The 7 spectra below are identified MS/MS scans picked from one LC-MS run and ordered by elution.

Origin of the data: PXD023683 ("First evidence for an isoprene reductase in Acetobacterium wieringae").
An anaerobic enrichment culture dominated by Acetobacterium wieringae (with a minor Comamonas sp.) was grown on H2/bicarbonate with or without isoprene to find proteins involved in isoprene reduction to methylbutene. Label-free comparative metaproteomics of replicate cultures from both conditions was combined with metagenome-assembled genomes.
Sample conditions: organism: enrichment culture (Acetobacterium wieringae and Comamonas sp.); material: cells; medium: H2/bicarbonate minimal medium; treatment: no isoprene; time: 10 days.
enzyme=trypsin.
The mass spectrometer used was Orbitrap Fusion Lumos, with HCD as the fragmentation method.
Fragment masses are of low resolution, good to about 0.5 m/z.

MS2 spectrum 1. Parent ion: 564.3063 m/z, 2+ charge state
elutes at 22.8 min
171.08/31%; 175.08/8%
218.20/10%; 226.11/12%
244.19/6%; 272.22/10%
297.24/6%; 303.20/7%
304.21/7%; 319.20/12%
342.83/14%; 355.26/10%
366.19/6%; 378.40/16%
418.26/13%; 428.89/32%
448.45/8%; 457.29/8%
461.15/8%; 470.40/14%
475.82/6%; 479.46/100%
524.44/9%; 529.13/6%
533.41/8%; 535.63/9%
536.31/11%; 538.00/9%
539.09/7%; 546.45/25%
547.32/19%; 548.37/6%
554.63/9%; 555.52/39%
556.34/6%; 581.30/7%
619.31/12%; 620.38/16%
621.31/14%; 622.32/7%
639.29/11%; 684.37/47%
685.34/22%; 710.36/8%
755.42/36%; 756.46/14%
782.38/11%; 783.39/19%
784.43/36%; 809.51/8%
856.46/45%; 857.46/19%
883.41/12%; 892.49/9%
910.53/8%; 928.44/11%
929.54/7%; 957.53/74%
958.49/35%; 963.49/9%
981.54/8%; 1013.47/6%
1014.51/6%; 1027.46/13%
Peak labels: 218.20 is y2; 319.20 is y3; 418.26 is y4; 547.32 is y5; 684.37 is y6; 342.83 is y6^2; 755.42 is y7; 378.40 is y7^2; 856.46 is y8; 428.89 is y8^2; 957.53 is y9; 479.46 is y9^2; 171.08 is b2; 272.22 is b3; 581.30 is b6; 710.36 is b7; 809.51 is b8; 910.53 is b9; 981.54 is b10; 355.26 is b4-18; 892.49 is b9-18; 963.49 is b10-18; 244.19 is a3; 555.52 is parent-18^2; 548.37 is y5+i; 685.34 is y6+i; 756.46 is y7+i; 857.46 is y8+i; 958.49 is y9+i
Leading candidate: GITTAHEVTAK
Chance of being right: 99%
Modifications: none; Error: -0.2 ppm

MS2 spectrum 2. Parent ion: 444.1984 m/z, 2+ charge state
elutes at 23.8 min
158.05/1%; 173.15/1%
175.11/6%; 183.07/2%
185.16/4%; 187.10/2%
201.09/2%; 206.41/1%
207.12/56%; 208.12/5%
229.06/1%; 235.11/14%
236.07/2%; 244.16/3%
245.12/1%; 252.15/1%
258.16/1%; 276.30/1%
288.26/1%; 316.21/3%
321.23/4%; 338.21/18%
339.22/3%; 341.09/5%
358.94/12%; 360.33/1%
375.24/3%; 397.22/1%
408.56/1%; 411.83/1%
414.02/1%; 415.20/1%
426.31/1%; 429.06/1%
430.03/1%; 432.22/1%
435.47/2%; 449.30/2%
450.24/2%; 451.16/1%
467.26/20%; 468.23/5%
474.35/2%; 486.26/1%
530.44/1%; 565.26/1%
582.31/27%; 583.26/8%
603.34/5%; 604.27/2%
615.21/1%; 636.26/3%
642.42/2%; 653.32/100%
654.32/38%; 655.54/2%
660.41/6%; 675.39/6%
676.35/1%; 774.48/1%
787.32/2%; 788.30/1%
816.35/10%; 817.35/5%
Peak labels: 175.11 is y1; 338.21 is y2; 467.26 is y3; 582.31 is y4; 653.32 is y5; 816.35 is y6; 235.11 is b2; 321.23 is y2-17; 636.26 is y5-17; 207.12 is a2; 468.23 is y3+i; 583.26 is y4+i; 654.32 is y5+i; 817.35 is y6+i
Leading candidate: AYADEYR
Chance of being right: 99%
Modifications: none; Error: +0.2 ppm

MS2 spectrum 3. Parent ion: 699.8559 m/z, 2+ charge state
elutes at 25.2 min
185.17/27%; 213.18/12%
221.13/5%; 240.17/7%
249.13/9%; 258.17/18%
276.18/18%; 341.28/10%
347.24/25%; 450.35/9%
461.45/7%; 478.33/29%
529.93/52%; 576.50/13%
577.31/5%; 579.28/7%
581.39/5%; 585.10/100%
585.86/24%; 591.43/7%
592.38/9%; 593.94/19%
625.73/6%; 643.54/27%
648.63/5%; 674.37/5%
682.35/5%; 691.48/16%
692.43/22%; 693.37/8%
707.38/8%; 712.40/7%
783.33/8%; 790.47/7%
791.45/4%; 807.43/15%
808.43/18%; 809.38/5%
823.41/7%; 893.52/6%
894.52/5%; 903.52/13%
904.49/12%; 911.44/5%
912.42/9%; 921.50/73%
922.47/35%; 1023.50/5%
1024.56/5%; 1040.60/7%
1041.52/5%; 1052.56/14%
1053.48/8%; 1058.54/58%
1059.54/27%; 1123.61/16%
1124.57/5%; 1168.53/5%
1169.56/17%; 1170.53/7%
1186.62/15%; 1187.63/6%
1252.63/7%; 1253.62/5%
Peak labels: 276.18 is y2; 347.24 is y3; 591.43 is y5; 692.43 is y6; 807.43 is y7; 921.50 is y8; 1058.54 is y9; 529.93 is y9^2; 1186.62 is y10; 593.94 is y10^2; 643.54 is y11^2; 213.18 is b2; 341.28 is b3; 592.38 is b5; 707.38 is b6; 808.43 is b7; 1052.56 is b9; 1123.61 is b10; 1252.63 is b11; 258.17 is y2-18; 674.37 is y6-18; 1040.60 is y9-18; 1168.53 is y10-18; 1169.56 is y10-17; 585.10 is y10-18^2; 903.52 is b8-18; 185.17 is a2; 450.35 is a4; 893.52 is a8; 478.33 is b4 or y4; 693.37 is y6+i; 809.38 is b7+i; 922.47 is y8+i; 1053.48 is b9+i; 1059.54 is y9+i; 1124.57 is b10+i; 1170.53 is y10-17+i; 1187.63 is y10+i; 1253.62 is b11+i
Leading candidate: LVQHNDTLMAEK
Chance of being right: 99%
Modifications: none; Error: -0.0 ppm

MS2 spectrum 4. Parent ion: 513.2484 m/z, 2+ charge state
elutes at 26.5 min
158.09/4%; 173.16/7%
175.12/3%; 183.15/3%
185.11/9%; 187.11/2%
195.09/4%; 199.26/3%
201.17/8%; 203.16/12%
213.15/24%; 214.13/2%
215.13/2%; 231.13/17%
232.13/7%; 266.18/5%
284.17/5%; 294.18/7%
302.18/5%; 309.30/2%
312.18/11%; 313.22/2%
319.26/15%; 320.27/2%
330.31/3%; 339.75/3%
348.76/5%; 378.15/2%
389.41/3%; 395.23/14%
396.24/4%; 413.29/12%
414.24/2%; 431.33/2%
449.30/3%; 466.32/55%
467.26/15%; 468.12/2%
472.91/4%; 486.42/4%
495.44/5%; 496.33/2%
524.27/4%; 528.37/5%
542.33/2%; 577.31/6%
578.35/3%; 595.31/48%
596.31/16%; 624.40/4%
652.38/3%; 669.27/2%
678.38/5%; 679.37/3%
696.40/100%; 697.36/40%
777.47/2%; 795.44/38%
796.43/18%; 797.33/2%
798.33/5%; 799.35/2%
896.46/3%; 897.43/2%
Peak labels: 175.12 is y1; 319.26 is y3; 466.32 is y4; 595.31 is y5; 696.40 is y6; 795.44 is y7; 896.46 is y8; 231.13 is b2; 330.31 is b3; 431.33 is b4; 158.09 is y1-17; 215.13 is y2-17; 577.31 is y5-18; 678.38 is y6-18; 777.47 is y7-18; 213.15 is b2-18; 312.18 is b3-18; 413.29 is b4-18; 542.33 is b5-18; 203.16 is a2; 414.24 is b4-18+i; 467.26 is y4+i; 596.31 is y5+i; 697.36 is y6+i; 796.43 is y7+i; 897.43 is y8+i
Leading candidate: ETVTEFSGR
Chance of being right: 99%
Modifications: none; Error: -0.3 ppm

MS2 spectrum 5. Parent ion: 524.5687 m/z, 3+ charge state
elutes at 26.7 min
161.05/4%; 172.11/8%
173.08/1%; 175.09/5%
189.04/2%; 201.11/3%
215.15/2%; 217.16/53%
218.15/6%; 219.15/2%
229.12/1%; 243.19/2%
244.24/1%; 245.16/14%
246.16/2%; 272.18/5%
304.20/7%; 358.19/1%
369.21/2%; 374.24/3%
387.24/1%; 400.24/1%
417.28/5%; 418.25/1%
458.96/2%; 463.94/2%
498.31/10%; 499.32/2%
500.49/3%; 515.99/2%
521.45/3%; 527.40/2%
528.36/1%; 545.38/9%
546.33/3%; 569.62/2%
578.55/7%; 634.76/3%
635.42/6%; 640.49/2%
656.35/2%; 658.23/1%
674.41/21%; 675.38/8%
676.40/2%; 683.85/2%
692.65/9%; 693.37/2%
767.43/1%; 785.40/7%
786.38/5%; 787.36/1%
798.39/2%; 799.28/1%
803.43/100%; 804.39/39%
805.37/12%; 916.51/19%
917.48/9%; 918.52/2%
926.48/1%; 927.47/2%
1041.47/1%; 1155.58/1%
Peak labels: 175.09 is y1; 272.18 is y2; 201.11 is y3^2; 498.31 is y4; 635.42 is y5; 798.39 is y6; 927.47 is y7; 521.45 is y8^2; 1155.58 is y9; 578.55 is y9^2; 634.76 is y10^2; 692.65 is y11^2; 304.20 is b3; 417.28 is b4; 172.11 is b2-17; 161.05 is a2; 418.25 is b4+i; 499.32 is y4+i; 799.28 is y6+i
Leading candidate: GMDINNEYHPEPR
Chance of being right: 90%
Modifications: none; Error: +0.5 ppm

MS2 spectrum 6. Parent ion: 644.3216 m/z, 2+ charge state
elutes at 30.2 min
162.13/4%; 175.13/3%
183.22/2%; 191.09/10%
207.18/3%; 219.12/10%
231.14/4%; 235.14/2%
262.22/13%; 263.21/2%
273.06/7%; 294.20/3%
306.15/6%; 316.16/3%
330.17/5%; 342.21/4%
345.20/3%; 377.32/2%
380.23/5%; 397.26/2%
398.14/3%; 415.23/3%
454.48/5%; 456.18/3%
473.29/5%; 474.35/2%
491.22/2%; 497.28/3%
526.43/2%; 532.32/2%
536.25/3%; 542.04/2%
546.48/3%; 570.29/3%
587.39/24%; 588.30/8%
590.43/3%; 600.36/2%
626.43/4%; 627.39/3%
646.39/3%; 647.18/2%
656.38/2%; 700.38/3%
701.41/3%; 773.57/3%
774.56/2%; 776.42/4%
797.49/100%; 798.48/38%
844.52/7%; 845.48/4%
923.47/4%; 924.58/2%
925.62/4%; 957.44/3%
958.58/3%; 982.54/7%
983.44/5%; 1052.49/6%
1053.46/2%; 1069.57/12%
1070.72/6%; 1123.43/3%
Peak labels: 175.13 is y1; 262.22 is y2; 377.32 is y3; 587.39 is y5; 700.38 is y6; 797.49 is y7; 925.62 is y8; 982.54 is y9; 1069.57 is y10; 219.12 is b2; 306.15 is b3; 491.22 is b5; 588.30 is b6; 701.41 is b7; 345.20 is b4-18; 191.09 is a2; 983.44 is y9+i; 1070.72 is y10+i
Leading candidate: SMSGQPLPLDSR
Chance of being right: 99%
Modifications: none; Error: -0.2 ppm

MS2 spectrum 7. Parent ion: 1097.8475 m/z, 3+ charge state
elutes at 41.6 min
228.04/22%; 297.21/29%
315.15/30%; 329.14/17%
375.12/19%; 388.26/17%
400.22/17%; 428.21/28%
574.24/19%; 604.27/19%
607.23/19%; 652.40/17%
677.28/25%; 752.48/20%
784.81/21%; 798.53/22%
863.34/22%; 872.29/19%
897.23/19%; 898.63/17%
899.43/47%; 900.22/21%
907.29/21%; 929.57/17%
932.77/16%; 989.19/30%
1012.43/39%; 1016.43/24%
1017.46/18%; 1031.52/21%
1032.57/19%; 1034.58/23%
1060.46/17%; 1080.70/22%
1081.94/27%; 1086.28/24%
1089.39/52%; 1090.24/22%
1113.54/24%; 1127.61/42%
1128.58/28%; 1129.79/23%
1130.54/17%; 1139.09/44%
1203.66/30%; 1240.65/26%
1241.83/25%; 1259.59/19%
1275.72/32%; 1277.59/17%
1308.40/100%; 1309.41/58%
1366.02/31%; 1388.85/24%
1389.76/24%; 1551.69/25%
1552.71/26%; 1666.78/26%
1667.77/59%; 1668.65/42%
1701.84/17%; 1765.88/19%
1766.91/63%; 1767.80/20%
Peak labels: 388.26 is y4; 574.24 is y6; 899.43 is y9; 1012.43 is y10; 1127.61 is y11; 1240.65 is y12; 932.77 is y17^2; 1060.46 is y19^2; 1089.39 is y20^2; 1259.59 is y23^2; 1308.40 is y24^2; 375.12 is b3; 677.28 is b6; 1016.43 is b9; 228.04 is b2-18; 798.53 is y8 or y15-18^2; 1017.46 is b9+i; 1128.58 is y11+i; 1241.83 is y12+i
Leading candidate: MNETSNPLEVGQQYSMELIDITHSGEGVGR
Chance of being right: 90%
Modifications: none; Error: +0.7 ppm